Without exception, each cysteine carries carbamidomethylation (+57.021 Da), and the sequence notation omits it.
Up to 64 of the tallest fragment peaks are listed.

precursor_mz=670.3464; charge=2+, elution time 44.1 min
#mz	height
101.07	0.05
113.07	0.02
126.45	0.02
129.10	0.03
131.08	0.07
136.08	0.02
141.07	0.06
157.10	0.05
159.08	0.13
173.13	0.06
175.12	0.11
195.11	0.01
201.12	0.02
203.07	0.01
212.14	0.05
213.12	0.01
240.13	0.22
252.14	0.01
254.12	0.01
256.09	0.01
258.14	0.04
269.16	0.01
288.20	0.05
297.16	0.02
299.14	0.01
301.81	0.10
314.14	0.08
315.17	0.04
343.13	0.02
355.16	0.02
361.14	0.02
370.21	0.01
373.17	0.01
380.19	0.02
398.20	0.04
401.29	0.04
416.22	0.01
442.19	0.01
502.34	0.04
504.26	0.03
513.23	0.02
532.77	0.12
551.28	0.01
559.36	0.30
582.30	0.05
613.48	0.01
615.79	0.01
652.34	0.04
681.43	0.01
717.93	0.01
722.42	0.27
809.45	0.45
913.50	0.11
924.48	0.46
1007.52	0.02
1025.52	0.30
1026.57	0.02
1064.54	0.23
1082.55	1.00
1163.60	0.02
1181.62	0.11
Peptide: GTVGTDSYGTLLR
ID confidence: very high
Not ruled out: -
Modifications: none
Elemental formula: C57H94N16O21
Precursor error: +0.2 ppm
Share of listed intensity explained: 86%
Backbone bonds with an ion: 11 of 12
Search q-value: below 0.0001
Protein: Ribokinase (SMACR_01807, A0A8S9A899)
Protein positions: 74-86
Peptide ends: one end was not made by the enzyme
Order not shown by the fragments: G1-T2
Peak identities: 175.12 y1, 288.20 y2, 401.29 y3, 502.34 y4, 559.36 y5, 722.42 y6, 809.45 y7, 924.48 y8, 1025.52 y9, 1082.55 y10, 1181.62 y11, 159.08 b2, 258.14 b3, 315.17 b4, 416.22 b5, 1007.52 y9-H2O, 504.26 y9-H2O++, 1064.54 y10-H2O, 532.77 y10-H2O++, 1163.60 y11-H2O, 582.30 y11-H2O++, 141.07 b2-H2O, 240.13 b3-H2O, 297.16 b4-H2O, 398.20 b5-H2O, 513.23 b6-H2O, 131.08 a2, 129.10 int VG-CO, 157.10 int VG, 173.13 int TV-CO, 201.12 int TV, 203.07 int DS, 361.14 int GTDS, 373.17 int VGTD, 136.08 imm. Y

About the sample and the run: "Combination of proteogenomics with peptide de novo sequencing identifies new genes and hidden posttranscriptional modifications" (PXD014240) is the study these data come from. The sample originates from Sordaria macrospora. The enzyme used for digestion was trypsin.